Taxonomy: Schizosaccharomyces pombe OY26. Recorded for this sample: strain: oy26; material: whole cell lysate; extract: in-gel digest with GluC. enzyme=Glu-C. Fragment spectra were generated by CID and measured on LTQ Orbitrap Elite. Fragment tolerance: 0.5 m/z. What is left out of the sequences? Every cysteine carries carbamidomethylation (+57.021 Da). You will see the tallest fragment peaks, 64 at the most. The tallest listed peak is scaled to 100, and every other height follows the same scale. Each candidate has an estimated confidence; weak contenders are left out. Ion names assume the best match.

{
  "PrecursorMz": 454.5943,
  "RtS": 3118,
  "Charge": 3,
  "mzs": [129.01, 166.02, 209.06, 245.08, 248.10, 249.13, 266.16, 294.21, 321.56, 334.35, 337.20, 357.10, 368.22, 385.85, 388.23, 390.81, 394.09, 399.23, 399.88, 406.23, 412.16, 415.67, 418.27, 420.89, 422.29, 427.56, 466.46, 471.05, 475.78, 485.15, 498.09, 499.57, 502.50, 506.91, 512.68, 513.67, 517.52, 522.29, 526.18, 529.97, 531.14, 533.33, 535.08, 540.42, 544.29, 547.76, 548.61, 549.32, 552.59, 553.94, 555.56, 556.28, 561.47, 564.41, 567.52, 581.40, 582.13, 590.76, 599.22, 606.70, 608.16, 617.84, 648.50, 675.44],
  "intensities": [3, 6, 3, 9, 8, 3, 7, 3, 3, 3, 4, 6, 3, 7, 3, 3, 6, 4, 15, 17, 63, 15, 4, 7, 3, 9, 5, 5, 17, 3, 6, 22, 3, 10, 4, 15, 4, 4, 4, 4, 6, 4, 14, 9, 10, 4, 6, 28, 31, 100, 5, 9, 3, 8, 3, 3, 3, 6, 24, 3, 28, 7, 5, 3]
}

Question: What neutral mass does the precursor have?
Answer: It is 1360.761 Da, since (m/z − 1.00728) × 3 gives that value.

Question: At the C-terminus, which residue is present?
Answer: F, that is, phenylalanine.

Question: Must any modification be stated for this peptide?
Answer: No reportable modification.

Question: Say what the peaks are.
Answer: y1 +F (166.02), y2 +K (294.21), y5 +KAA (564.41), y9²⁺ (513.67), y10²⁺ +A (549.32), y11³⁺ +H (412.16), b2 +GA (129.01), b3 +H (266.16), b4 +A (337.20), b5 +G (394.09), b6 +K (522.29), b10²⁺ (499.57), b11²⁺ +A (535.08), b12²⁺ +K (599.22), b3-H2O (248.10), b8²⁺ or b12³⁺ (399.88)

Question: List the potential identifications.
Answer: GAHAGKYIKAAKF 99%

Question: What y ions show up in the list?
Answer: y1, y2, y5, y9, y10 and y11.

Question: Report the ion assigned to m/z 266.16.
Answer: What appears at m/z 266.16 is b3, namely the first 3 residues (GAH), charge 1+.

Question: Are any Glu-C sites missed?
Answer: No missed cleavages.